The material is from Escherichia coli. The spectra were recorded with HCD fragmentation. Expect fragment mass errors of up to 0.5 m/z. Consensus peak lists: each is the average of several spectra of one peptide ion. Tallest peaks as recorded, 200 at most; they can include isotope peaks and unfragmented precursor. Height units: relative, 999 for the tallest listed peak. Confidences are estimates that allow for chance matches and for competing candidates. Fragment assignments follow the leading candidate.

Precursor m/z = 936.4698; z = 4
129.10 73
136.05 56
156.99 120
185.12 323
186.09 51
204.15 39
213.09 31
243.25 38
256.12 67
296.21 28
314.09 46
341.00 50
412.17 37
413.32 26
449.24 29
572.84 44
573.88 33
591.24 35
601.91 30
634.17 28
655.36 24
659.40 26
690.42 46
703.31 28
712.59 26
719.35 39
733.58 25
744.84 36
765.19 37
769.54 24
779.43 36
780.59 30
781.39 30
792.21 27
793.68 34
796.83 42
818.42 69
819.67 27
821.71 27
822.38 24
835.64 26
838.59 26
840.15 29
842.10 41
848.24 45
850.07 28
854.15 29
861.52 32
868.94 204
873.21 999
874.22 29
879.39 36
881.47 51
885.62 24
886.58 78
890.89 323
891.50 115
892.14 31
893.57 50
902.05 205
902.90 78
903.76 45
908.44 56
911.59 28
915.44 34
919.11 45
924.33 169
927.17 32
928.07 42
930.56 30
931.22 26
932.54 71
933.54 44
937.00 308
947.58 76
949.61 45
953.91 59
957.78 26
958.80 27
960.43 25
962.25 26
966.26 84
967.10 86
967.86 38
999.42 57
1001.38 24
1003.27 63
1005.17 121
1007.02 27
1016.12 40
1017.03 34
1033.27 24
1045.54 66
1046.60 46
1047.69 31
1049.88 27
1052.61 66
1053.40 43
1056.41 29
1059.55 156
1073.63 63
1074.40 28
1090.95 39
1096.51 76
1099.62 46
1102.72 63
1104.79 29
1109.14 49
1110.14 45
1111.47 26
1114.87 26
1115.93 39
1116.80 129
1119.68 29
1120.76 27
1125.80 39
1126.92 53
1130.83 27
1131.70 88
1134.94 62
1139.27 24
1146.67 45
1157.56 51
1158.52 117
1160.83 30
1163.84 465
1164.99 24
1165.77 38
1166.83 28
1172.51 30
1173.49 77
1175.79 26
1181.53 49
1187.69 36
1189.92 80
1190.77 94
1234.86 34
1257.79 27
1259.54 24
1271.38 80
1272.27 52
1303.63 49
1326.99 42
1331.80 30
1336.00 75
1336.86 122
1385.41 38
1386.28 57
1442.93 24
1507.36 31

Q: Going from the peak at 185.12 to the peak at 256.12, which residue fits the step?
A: Difference 71.00, in line with alanine (A) (residue mass 71.04).

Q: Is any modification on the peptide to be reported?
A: Nope.

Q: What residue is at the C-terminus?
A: Lysine, i.e. K.

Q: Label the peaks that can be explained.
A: y2 +GK at 204.15, y6 at 690.42, y8 +NK at 932.54, y16++ at 902.05, y17++ +K at 966.26, y22++ at 1271.38, y23+++ +E at 890.89, b2 +LA at 185.12, b3 +A at 256.12, b10 at 1073.63, a2 at 156.99, immonium Y at 136.05, y8 iso1 at 933.54

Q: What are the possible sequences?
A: LAAPSEYNQVEYFSNVKPDLFADVINKFMAHGK
Assignment confidence: 99%

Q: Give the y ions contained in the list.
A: y2, y6, y8, y16, y17, y22 and y23.